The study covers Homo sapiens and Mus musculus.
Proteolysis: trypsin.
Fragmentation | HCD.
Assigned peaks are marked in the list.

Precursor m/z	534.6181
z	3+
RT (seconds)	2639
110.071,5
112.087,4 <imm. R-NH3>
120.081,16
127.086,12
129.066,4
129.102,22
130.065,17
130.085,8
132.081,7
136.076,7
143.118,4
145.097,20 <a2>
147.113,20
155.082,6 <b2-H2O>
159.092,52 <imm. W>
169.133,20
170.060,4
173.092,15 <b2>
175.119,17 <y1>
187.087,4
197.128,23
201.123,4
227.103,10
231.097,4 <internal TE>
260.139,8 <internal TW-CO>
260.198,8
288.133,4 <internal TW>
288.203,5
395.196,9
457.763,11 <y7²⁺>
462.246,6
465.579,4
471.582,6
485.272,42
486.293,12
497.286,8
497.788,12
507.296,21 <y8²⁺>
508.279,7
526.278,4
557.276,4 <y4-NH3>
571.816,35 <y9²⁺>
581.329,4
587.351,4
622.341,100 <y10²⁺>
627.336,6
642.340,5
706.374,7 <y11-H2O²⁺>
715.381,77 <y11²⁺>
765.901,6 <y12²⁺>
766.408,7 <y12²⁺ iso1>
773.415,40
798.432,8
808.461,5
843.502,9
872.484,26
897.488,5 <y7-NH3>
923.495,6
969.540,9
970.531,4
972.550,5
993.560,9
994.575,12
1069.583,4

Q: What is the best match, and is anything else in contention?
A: ATWTEVVQINRER (0.99)

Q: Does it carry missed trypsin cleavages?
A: No cut occurred after R11, so the count is 1.

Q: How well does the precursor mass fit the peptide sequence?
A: The calculated m/z is 534.6180, so the error is +0.2 ppm.